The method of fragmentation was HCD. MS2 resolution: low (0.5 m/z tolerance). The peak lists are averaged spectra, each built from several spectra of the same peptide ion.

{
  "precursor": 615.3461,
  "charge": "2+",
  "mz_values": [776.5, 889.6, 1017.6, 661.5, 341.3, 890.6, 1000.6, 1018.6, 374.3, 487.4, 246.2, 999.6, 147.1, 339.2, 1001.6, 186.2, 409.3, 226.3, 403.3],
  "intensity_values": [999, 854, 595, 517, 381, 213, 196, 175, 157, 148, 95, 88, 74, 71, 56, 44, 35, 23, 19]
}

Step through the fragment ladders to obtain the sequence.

The precursor is at m/z 615.3461, its charge is 2+, and its neutral mass is 1228.678 Da.

y ladder (C-terminus first), start = water + proton (19.018):
y2 246.2: +227.2 = tentatively A + R, or K/Q + V, or L/I + N, order unknown
y3 374.3: +128.1 = K/Q
y4 487.4: +113.1 = L/I
y6 661.5: +174.1 = tentatively A + C, or S + S, order unknown
y7 776.5: +115.0 = D
y8 889.6: +113.1 = L/I
y9 1017.6: +128.0 = K/Q
Final y -> MH+: 212.1 = tentatively D + P, or L/I + V, order unknown

Combined: <212.1>(K/Q)LD<174.1>L(K/Q)<227.2>. These steps give only the mass of each gap. Read L as L or I.

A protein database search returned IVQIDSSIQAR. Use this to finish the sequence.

Gap 212.1 -> IV (212.152)
Gap 174.1 -> SS (174.064)
Gap 227.2 -> AR (227.138)
Calculated mass 1228.678 Da; observed 1228.678 Da.

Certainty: very high
Assignments: y2 = 246.2, b3 = 341.3, y3 = 374.3, y4 = 487.4, y6 = 661.5, y7 = 776.5, y8 = 889.6, y8 isotope = 890.6, y9-H2O = 999.6, y9-NH3 = 1000.6, y9-NH3 isotope = 1001.6, y9 = 1017.6, y9 isotope = 1018.6